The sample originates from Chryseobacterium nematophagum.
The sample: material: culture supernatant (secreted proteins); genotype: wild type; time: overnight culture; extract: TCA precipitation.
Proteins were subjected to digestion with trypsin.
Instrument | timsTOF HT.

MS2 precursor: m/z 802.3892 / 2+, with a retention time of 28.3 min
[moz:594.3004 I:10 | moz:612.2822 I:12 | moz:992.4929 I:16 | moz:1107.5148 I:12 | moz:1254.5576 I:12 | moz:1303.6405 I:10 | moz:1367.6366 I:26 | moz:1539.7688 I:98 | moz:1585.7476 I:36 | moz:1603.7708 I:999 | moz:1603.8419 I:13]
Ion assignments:
| m/z | ion |
|---|---|
| 1603.7708 | prec |
| 1367.6366 | y13 |
| 992.4929 | y10 |
| 1254.5576 | y12 |
| 612.2822 | b5 |
| 1107.5148 | y11 |
| 1303.6405 | y13-CH4SO |
| 594.3004 | y6 |
Candidates: {"HVIM[Oxidation]DGNNLGFTGGR": "90%"}
Precursor error: +4.1 ppm
Matched intensity: 88%
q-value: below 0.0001
Observed mass: 1602.764 Da
Order not shown by the fragments: H1-V2, G6-L9, G10-R15